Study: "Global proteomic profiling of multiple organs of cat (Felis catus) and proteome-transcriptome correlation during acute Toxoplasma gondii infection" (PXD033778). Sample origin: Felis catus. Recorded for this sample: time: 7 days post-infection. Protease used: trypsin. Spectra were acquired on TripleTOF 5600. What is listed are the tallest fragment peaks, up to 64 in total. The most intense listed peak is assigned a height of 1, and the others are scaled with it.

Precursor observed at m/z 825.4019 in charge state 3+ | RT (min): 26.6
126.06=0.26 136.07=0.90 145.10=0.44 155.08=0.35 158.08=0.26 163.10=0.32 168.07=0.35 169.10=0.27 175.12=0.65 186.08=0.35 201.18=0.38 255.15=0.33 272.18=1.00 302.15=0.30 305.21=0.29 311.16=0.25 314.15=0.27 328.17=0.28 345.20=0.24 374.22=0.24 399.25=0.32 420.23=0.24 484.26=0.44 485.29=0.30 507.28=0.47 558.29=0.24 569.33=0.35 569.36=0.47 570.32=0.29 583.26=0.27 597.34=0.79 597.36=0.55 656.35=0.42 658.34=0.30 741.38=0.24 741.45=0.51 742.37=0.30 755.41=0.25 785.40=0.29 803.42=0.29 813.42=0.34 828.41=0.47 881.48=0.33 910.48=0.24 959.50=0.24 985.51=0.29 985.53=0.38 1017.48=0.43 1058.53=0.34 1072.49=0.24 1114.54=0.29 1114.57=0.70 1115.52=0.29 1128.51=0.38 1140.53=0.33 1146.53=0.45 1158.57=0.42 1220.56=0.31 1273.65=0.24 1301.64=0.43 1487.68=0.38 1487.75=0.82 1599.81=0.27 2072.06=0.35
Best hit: [+304.2054]-SDFSSSSGSLTPSQGSGSLEPR
Conf.: highly likely, 90%
Formula: C95[13C]7H164N29[15N]O41 | Calculated mass: 2473.1875 Da | Backbone bonds with an ion: 9 of 21 | Protein's organism: Felis catus | Precursor neutral mass: 2473.184 Da | Residues the ladder does not order: S1-D2, F3-S4, S6-S9, L10-T11, S13-S16, G17-E20
Peak annotations: 175.12 [y1+]; 255.15 [y2-NH3+]; 272.18 [y2+]; 507.28 [b2+]; 658.34 [y6+]; 741.38 [b4+]; 828.41 [b5+]; 1017.48 [y10+]; 1114.54 [y11+]; 1128.51 [b9-H2O+]; 1146.53 [b9+]